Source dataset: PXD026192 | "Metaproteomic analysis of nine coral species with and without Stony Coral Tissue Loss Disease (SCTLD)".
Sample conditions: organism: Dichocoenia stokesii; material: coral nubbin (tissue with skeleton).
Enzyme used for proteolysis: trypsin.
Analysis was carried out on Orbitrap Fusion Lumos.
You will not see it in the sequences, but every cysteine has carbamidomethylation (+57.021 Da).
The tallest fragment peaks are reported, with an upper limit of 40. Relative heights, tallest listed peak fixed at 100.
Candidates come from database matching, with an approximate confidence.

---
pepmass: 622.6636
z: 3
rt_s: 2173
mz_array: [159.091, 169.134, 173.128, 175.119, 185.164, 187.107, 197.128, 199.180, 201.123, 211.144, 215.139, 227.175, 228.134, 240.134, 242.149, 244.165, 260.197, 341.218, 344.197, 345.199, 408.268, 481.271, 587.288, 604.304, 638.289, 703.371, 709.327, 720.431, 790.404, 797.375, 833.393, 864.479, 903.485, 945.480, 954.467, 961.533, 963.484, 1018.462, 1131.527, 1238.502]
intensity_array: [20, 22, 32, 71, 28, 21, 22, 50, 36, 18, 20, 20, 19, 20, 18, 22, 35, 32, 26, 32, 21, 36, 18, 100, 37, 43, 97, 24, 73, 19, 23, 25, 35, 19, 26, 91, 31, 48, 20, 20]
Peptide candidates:
1. GHVTQDAPVPGSPLYTVK [90%]
Chemical formula: C84H132N22O26; Calculated mass: 1864.9683 Da; Mass error: +0.4 ppm; Explained intensity: 23%; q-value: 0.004; Precursor neutral mass: 1864.969 Da
Assignments:
y6+	720.431
y8+	864.479
y9+	961.533
y9++	481.271
b6+	638.289
b7+	709.327